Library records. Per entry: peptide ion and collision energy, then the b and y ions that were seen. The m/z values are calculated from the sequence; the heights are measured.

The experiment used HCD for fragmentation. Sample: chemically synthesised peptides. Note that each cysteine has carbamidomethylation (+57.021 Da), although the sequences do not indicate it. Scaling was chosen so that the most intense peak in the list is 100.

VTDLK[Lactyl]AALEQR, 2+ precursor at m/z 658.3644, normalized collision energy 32
(687.3784,100.0) (y6)
(887.4945,48.8) (y7)
(616.3413,35.4) (y5)
(316.1503,34.8) (b3)
(1115.6055,28.7) (y9)
(303.1775,26.6) (y2)
(201.1234,24.3) (b2)
(545.3042,19.6) (y4)
(429.2344,17.8) (b4)
(175.1190,17.7) (y1)
(1000.5786,15.1) (y8)
(432.2201,14.3) (y3)
(444.2509,7.7) (y7++)
(629.3505,5.6) (b5)
(1216.6532,5.5) (y10)
(500.7929,4.8) (y8++)
(771.4247,2.2) (b7)
(558.3064,2.0) (y9++)
(571.3086,1.9) (b10++)
(700.3876,1.6) (b6)
(884.5088,1.6) (b8)
(608.8303,1.0) (y10++)
(1141.6100,0.5) (b10)
(1013.5513,0.1) (b9)

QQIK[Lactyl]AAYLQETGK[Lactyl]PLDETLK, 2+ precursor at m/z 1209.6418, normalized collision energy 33
(815.4509,100.0) (y7)
(1173.6361,20.3) (y10)
(370.2085,19.0) (b3)
(1072.5885,19.0) (y9)
(1543.8214,14.6) (y13)
(1302.6787,11.8) (y11)
(1430.7373,11.7) (y12)
(1706.8848,9.5) (y14)
(490.2871,8.9) (y4)
(361.2445,7.1) (y3)
(147.1128,6.9) (y1)
(605.3141,6.8) (y5)
(1015.5670,6.2) (y8)
(988.5462,4.3) (b8)
(260.1969,4.2) (y2)

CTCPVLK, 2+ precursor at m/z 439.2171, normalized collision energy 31
(616.3487,100.0) (y5)
(456.3181,82.4) (y4)
(147.1128,78.9) (y1)
(260.1969,61.4) (y2)
(717.3964,39.5) (y6)
(422.1162,39.4) (b3)
(262.0856,32.3) (b2)
(359.2018,16.0) (y6++)
(618.2374,5.3) (b5)
(359.2653,3.7) (y3)
(731.3215,3.0) (b6)
(519.1690,1.6) (b4)

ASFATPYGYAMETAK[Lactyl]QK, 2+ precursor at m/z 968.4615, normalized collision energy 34
(1458.6934,100.0) (y12)
(306.1448,54.4) (b3)
(978.4924,53.6) (y8)
(1198.5773,51.5) (y10)
(475.2875,43.6) (y3)
(907.4553,43.2) (y7)
(647.3723,40.9) (y5)
(546.3246,39.2) (y4)
(1361.6406,25.6) (y11)
(377.1819,25.6) (b4)
(776.4149,23.1) (y6)
(1141.5558,20.8) (y9)
(275.1714,17.7) (y2)
(147.1128,14.7) (y1)
(1559.7410,14.2) (y13)
(478.2296,11.5) (b5)
(729.8503,8.0) (y12++)
(159.0764,6.2) (b2)

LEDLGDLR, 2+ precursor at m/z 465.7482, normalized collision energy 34
(288.2030,100.0) (y2)
(688.3624,71.2) (y6)
(573.3355,35.1) (y5)
(817.4050,33.4) (y7)
(175.1190,25.2) (y1)
(243.1339,21.2) (b2)
(460.2514,19.2) (y4)
(358.1609,15.9) (b3)
(403.2299,2.9) (y3)

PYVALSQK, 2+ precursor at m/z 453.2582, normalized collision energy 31
(645.3930,100.0) (y6)
(147.1128,97.0) (y1)
(261.1234,85.1) (b2)
(808.4564,78.1) (y7)
(546.3246,62.3) (y5)
(362.2034,45.0) (y3)
(360.1918,33.6) (b3)
(431.2289,20.6) (b4)
(275.1714,17.0) (y2)
(475.2875,15.1) (y4)
(544.3130,8.3) (b5)
(631.3450,0.3) (b6)
(759.4036,0.2) (b7)

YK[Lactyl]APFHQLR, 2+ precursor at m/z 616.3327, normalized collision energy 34
(797.4417,100.0) (y6)
(175.1190,80.2) (y1)
(868.4788,74.9) (y7)
(364.1867,43.7) (b2)
(553.3205,19.3) (y4)
(435.2238,19.0) (b3)
(399.2245,13.2) (y6++)
(532.2766,8.6) (b4)
(416.2616,8.4) (y3)
(434.7430,7.4) (y7++)
(288.2030,7.1) (y2)
(1068.5948,6.3) (y8)

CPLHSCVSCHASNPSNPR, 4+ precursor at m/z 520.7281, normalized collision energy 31
(285.6534,100.0) (y5++)
(386.2146,97.8) (y3)
(570.2994,97.7) (y5)
(771.3744,82.8) (y7)
(473.2467,59.2) (y4)
(175.1190,58.3) (y1)
(272.1717,52.9) (y2)
(371.1747,50.1) (b3)
(508.2337,44.4) (b4)
(413.5003,36.8) (b10+++)
(570.5792,23.9) (y15+++)
(613.7702,23.2) (y11++)
(743.3197,21.1) (y13++)
(698.7814,20.9) (b12++)
(684.3423,20.7) (y6)
(755.8029,19.1) (b13++)
(663.3044,19.0) (y12++)
(466.1900,17.1) (b12+++)
(640.6248,14.4) (y17+++)
(842.4115,14.1) (y8)
(471.2020,13.3) (b8++)
(254.6205,9.4) (b4++)
(941.3968,8.9) (b8)
(786.8358,8.7) (y14++)
(298.1365,6.8) (b5++)
(1101.4275,6.6) (b9)
(619.7468,6.1) (b10++)
(136.5895,5.8) (y2++)
(595.2657,5.2) (b5)
(655.2654,4.5) (b11++)
(565.5659,4.0) (b15+++)
(979.4704,3.6) (y9)
(1309.5234,3.4) (b11)
(378.1518,2.0) (b6++)

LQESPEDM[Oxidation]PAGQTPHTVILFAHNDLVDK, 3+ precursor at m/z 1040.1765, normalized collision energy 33
(242.1499,100.0) (b2)
(1087.0736,46.1) (y20++)
(1058.5265,33.6) (y9)
(1718.9225,28.7) (y15)
(1171.6106,28.0) (y10)
(840.4210,27.1) (y7)
(371.1925,24.0) (b3)
(703.3621,23.6) (y6)
(1284.6947,22.2) (y11)
(1331.1525,20.0) (y24++)
(458.2245,18.8) (b4)
(911.4581,17.5) (y8)
(474.2922,16.8) (y4)
(262.1397,15.5) (y2)
(859.9648,14.9) (y15++)
(1003.0287,12.4) (y18++)
(147.1128,12.1) (y1)
(1484.8108,11.8) (y13)
(1374.6685,10.6) (y25++)
(361.2082,10.4) (y3)
(1038.5472,9.9) (y19++)
(910.4887,9.2) (y16++)
(589.3192,8.9) (y5)

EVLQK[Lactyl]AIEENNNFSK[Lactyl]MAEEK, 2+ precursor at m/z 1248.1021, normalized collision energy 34
(229.1183,100.0) (b2)
(894.4237,89.8) (y7)
(607.2756,80.3) (y5)
(476.2351,80.0) (y4)
(470.2609,53.5) (b4)
(276.1554,52.6) (y2)
(342.2024,51.4) (b3)
(807.3917,33.9) (y6)
(147.1128,18.2) (y1)

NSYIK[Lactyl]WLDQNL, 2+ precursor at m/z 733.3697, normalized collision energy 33
(365.1456,100.0) (b3)
(478.2296,28.4) (b4)
(246.1448,27.5) (y2)
(678.3457,24.6) (b5)
(202.0822,23.3) (b2)
(864.4250,13.1) (b6)
(977.5091,11.9) (b7)
(132.1019,9.3) (y1)
(374.2034,8.0) (y3)
(788.3937,6.6) (y6)
(602.3144,5.6) (y5)
(489.2303,4.6) (y4)